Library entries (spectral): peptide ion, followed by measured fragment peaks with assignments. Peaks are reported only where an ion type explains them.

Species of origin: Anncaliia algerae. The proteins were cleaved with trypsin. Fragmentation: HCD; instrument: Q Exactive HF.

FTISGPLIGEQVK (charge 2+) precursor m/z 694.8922
101.071  21% immonium Q
120.081  85% immonium F
129.102  48% y1-18
130.086  32% y1-17
147.113  45% y1
173.129  36% int(IS-28)
201.123  22% int(IS)
211.145  17% int(PL)
221.129  68% a2
231.114  76% b2-18
246.180  16% y2
249.124  69% b2
302.170  21% int(TIS)
344.197  30% b3-18
374.244  15% y3
560.307  84% y5
673.387  32% y6
883.523  74% y8
940.545  57% y9
1027.588  100% y10
1140.662  17% y11
ID confidence: 99%

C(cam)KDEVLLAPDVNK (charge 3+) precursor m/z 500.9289
102.055  15% immonium E
129.102  100% y1-18
130.086  29% y1-17
133.043  13% a1
147.112  52% y1
244.130  14% y2-17
261.156  25% y2
286.656  22% y5^2
360.223  16% y3
426.201  13% int(PDVN)
572.303  43% y5
632.274  15% b5
643.339  21% y6
745.354  29% b6
ID confidence: 99%